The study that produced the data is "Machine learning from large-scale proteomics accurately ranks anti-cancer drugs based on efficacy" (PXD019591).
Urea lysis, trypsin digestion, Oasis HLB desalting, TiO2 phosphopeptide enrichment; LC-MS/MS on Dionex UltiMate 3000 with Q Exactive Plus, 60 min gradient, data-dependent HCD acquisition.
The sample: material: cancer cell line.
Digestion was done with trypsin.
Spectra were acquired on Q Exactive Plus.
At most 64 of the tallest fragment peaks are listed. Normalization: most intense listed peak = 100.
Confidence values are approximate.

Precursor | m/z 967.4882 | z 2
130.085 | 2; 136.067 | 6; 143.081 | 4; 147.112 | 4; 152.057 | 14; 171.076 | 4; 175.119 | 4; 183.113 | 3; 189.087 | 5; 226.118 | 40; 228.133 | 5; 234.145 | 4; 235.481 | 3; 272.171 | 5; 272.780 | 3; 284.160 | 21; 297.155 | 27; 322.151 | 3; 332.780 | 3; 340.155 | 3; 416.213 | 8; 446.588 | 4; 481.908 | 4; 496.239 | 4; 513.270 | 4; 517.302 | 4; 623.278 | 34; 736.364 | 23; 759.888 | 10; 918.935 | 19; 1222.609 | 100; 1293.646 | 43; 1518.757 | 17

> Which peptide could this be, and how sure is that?
STLNPQAPEFILGC(cam)TASK (almost certain)

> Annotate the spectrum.
147.112 [y1] | 234.145 [y2] | 623.278 [y6] | 736.364 [y7] | 1222.609 [y11] | 1293.646 [y12] | 1518.757 [y14] | 759.888 [y14^2] | 189.087 [b2] | 416.213 [b4] | 513.270 [b5] | 130.085 [y1-NH3] | 171.076 [b2-H2O] | 284.160 [b3-H2O] | 496.239 [b5-NH3] | 226.118 [internal PQ] | 228.133 [internal LN] | 297.155 [internal PQA]

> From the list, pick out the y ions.
y1, y2, y6, y7, y11, y12 and y14.

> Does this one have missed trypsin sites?
Zero missed sites.

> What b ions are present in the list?
b2, b4 and b5.

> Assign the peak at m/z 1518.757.
m/z 1518.757 is identified as y14, representing the last 14 residues (PQAPEFILGCTASK), charge 1+.